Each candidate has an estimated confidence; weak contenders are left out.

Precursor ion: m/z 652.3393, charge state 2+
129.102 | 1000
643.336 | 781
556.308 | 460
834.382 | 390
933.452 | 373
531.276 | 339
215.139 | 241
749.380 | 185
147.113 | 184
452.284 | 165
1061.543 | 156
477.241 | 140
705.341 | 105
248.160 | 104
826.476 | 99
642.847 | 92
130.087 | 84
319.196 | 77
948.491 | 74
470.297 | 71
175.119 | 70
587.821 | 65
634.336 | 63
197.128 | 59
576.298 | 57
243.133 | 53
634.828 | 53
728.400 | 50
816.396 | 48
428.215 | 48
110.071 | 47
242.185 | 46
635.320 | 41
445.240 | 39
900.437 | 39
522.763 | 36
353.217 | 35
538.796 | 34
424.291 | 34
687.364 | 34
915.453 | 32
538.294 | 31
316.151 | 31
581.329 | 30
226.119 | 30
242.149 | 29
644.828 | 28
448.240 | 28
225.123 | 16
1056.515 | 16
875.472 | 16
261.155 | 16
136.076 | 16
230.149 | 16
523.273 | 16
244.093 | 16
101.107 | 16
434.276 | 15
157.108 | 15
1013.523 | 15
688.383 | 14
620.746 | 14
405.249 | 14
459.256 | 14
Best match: EIKVEEQEATK, probability 0.99
Theoretical neutral mass: 1302.6667 Da; Precursor mass error: -2.0 ppm; Backbone bonds with an ion: 10 of 10; Order not shown by the fragments: none
Ion assignments:
101.107  immonium K
129.102  y1-H2O
130.087  y1-NH3
147.113  y1
215.139  a2
225.123  b2-H2O
230.149  y2-H2O
242.185  IK internal
243.133  b2
248.160  y2
319.196  y3
353.217  b3-H2O
448.240  y4
452.284  b4-H2O
470.297  b4
522.763  y9-NH3 2+
531.276  y9 2+
576.298  y5
581.329  b5-H2O
587.821  y10 2+
643.336  precursor-H2O 2+
705.341  y6
834.382  y7
933.452  y8
1056.515  b9
1061.543  y9

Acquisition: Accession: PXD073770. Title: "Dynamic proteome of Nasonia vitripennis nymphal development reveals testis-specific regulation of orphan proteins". The sample was prepared from Nasonia vitripennis. Protease used: trypsin. Instrument = Q Exactive HF.